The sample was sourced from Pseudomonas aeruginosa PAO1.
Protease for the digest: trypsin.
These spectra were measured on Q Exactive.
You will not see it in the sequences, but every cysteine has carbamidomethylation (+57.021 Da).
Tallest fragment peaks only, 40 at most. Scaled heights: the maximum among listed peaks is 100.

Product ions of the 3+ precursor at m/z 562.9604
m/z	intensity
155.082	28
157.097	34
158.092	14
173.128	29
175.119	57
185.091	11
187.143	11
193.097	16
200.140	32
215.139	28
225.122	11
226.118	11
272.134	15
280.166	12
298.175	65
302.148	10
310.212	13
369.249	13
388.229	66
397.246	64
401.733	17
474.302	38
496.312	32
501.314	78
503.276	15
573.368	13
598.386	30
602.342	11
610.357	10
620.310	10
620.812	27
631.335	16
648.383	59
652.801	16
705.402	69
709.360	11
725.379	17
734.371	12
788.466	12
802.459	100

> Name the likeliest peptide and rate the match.
SPIVVNDCPGFLVNR (0.99)

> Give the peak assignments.
802.459 (y(7)), 501.314 (y(4)), 705.402 (y(6)), 388.229 (y(3)), 298.175 (b(3)), 397.246 (b(4)), 648.383 (y(5)), 175.119 (y(1)), 157.097 (a(2)), 496.312 (b(5)), 155.082 (internal PG), 401.733 (y(7)^2), 725.379 (b(7)), 272.134 (y(2)-NH3), 158.092 (y(1)-NH3), 310.212 (internal PIV), 369.249 (a(4)), 280.166 (b(3)-H2O), 185.091 (b(2)), 302.148 (internal PGF), 610.357 (b(6))